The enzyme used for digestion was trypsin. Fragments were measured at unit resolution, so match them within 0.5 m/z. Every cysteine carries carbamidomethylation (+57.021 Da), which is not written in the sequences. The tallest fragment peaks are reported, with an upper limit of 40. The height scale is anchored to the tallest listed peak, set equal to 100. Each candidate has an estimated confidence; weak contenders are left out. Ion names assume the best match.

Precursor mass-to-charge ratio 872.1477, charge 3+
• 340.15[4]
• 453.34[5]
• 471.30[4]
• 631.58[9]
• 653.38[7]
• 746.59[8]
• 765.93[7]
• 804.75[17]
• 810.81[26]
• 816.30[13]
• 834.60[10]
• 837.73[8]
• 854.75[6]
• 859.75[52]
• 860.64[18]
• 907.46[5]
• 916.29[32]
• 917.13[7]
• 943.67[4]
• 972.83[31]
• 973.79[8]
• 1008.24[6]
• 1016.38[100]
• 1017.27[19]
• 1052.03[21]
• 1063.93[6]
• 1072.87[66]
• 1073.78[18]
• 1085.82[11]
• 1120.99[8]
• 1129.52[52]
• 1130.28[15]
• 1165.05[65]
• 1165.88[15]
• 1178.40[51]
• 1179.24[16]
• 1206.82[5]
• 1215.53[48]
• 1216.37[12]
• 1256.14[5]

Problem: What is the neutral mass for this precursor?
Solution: Applying (m/z − 1.00728) × 3 yields 2613.421 Da.

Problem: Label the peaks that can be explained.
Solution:
631.58  y6
746.59  y7
816.30  y15 2+
916.29  y17 2+
972.83  y18 2+
1016.38  y19 2+
1072.87  y20 2+
1129.52  y21 2+
1165.05  y22 2+
1215.53  y23 2+
810.81  y23 3+
834.60  y24 3+
471.30  b5
1085.82  b11
1178.40  b23 2+
1063.93  y20-H2O 2+
804.75  y23-H2O 3+
453.34  b5-H2O
653.38  b7-H2O
859.75  y8 or y16 2+

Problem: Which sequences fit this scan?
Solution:
1) NATALISLLSTNVDKDVIDAGKDLK [99%]

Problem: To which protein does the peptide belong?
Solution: Putative 2-hydroxyacid dehydrogenase SAV2305 (SAV2305, Q99RW8), residues 44 to 68.

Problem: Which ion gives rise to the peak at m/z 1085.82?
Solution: m/z 1085.82 represents b11, namely the first 11 residues (NATALISLLST), charge 1+.

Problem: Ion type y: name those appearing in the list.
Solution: y6, y7, y15, y17, y18, y19, y20, y21, y22, y23 and y24.

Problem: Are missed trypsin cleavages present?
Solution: Yes; the enzyme missed 2, after K15 and K22.